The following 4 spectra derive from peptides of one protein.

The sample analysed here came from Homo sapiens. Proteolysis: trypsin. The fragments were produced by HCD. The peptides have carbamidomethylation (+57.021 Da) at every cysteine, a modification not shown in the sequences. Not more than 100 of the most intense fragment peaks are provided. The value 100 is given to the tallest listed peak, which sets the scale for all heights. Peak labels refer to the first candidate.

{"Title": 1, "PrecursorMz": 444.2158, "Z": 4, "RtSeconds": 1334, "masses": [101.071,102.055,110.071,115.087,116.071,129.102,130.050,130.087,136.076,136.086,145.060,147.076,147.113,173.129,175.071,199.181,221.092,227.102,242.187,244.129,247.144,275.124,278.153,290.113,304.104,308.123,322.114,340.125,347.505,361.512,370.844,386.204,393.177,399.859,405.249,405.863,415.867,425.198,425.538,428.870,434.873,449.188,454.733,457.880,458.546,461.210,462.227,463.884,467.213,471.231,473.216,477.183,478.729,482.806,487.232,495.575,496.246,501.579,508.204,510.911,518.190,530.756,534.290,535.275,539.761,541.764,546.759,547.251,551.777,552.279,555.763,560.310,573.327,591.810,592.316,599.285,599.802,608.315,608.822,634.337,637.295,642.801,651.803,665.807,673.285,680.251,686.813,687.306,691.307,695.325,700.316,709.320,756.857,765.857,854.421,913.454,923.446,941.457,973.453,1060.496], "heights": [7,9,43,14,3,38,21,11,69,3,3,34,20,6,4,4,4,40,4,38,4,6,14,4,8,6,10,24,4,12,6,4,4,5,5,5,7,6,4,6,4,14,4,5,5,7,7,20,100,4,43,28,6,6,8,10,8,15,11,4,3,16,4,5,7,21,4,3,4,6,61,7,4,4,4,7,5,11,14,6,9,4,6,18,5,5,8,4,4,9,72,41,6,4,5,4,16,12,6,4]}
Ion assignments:
mz,ion
147.076,y1
244.129,y2
340.125,b3
477.183,b4
973.453,b9
487.232,b9²⁺
555.763,b10²⁺
370.844,b10³⁺
637.295,b11²⁺
425.198,b11³⁺
665.807,b12²⁺
709.320,b13²⁺
473.216,b13³⁺
765.857,b14²⁺
510.911,b14³⁺
130.050,y1-NH3
227.102,y2-NH3
854.421,y8-H2O
591.810,y11-H2O²⁺
322.114,b3-H2O
546.759,b10-H2O²⁺
547.251,b10-NH3²⁺
700.316,b13-H2O²⁺
756.857,b14-H2O²⁺
175.071,a2
449.188,a4
145.060,int. GS
221.092,int. YG
275.124,int. HH
290.113,int. YGS-H2O
308.123,int. YGS
634.337,int. PARTAH
101.071,Q immonium
110.071,H immonium
136.076,Y immonium
592.316,y11-H2O²⁺ 13C
Proposed peptide: DSHHPARTAHYGSLPQ (99%)

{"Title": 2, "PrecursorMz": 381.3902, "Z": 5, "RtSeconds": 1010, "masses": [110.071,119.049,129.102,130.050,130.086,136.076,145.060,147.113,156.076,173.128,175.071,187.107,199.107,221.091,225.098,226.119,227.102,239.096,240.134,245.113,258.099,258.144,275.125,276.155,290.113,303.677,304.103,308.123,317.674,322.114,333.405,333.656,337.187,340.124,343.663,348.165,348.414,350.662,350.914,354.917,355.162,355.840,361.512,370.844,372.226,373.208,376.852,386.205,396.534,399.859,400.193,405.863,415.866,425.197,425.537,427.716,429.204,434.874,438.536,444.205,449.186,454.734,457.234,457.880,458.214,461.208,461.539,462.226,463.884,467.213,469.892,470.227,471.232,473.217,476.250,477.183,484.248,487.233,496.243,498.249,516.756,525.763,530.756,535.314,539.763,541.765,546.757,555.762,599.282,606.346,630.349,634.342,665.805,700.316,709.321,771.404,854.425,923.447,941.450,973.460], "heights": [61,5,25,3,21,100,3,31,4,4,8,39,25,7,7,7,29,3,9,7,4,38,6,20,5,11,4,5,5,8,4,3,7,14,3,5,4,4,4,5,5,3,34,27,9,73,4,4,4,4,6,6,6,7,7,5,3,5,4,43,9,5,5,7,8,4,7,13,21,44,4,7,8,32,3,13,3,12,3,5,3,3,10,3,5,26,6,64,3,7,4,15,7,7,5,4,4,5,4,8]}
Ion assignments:
mz,ion
147.113,y1
276.155,y2
373.208,y3
187.107,y3²⁺
630.349,y6
476.250,y13³⁺
340.124,b3
477.183,b4
239.096,b4²⁺
973.460,b9
487.233,b9²⁺
555.762,b10²⁺
370.844,b10³⁺
425.197,b11³⁺
665.805,b12²⁺
444.205,b12³⁺
709.321,b13²⁺
473.217,b13³⁺
129.102,y1-H2O
130.086,y1-NH3
258.144,y2-H2O
322.114,b3-H2O
546.757,b10-H2O²⁺
700.316,b13-H2O²⁺
175.071,a2
449.186,a4
145.060,int. GS
199.107,int. PQ(+0.98)-CO
221.091,int. YG
225.098,int. SH
227.102,int. PQ(+0.98)
275.125,int. HH
290.113,int. YGS-H2O
308.123,int. YGS
634.342,int. PARTAH
110.071,H immonium
136.076,Y immonium
Proposed peptide: DSHHPARTAHYGSLPQ(+0.98)K (99%)

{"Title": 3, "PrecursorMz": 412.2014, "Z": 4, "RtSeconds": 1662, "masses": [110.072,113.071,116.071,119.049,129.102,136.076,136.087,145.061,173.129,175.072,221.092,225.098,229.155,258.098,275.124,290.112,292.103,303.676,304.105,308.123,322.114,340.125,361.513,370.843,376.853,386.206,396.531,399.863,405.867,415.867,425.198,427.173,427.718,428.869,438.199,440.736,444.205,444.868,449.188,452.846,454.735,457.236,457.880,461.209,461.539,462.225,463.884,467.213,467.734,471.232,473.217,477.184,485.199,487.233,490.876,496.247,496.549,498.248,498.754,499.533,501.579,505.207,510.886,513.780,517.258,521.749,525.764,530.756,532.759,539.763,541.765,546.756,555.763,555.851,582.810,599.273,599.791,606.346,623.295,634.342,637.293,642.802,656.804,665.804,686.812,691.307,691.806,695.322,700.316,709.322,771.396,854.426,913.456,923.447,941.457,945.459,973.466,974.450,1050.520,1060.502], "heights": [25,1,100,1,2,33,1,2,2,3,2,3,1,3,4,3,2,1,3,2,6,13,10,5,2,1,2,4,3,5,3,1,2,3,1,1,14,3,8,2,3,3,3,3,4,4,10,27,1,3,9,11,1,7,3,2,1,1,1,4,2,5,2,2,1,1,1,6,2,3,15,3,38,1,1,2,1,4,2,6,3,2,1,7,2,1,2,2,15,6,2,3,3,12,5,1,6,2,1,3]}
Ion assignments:
mz,ion
116.071,y1
229.155,y2
340.125,b3
477.184,b4
973.466,b9
487.233,b9²⁺
555.763,b10²⁺
370.843,b10³⁺
637.293,b11²⁺
425.198,b11³⁺
665.804,b12²⁺
444.205,b12³⁺
709.322,b13²⁺
473.217,b13³⁺
322.114,b3-H2O
546.756,b10-H2O²⁺
656.804,b12-H2O²⁺
700.316,b13-H2O²⁺
175.072,a2
449.188,a4
945.459,a9
145.061,int. GS
221.092,int. YG
225.098,int. SH
275.124,int. HH
290.112,int. YGS-H2O
308.123,int. YGS
634.342,int. PARTAH
110.072,H immonium
136.076,Y immonium
Proposed peptide: DSHHPARTAHYGSLP (99%)

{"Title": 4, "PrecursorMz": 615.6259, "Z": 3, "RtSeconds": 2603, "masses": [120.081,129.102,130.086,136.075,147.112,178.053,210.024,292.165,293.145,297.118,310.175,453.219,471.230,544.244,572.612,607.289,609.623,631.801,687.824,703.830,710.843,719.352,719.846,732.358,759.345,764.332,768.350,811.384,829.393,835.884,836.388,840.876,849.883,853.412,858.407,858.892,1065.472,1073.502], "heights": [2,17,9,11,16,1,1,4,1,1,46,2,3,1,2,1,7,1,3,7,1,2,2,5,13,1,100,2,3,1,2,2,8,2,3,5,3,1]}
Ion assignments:
mz,ion
147.112,y1
310.175,y2
853.412,y8
1073.502,y10
687.824,y13²⁺
858.407,y16²⁺
572.612,y16³⁺
471.230,b4
829.393,b8
631.801,b12²⁺
710.843,b14²⁺
768.350,b15²⁺
849.883,b16²⁺
129.102,y1-H2O
130.086,y1-NH3
292.165,y2-H2O
293.145,y2-NH3
836.388,y8-NH3
297.118,b3-H2O
453.219,b4-H2O
607.289,b6-H2O
811.384,b8-H2O
759.345,b15-H2O²⁺
840.876,b16-H2O²⁺
609.623,p-H2O³⁺
120.081,F immonium
136.075,Y immonium
Proposed peptide: EGQRPGFGYGGRASDYK (99%)

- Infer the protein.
  Myelin basic protein (MBP, P02686).

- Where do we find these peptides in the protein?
  DSHHPARTAHYGSLP (193-207), DSHHPARTAHYGSLPQ (193-208), DSHHPARTAHYGSLPQK (193-209), EGQRPGFGYGGRASDYK (253-269).

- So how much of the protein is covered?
  Residue count: 34 covered of 304 total (11%).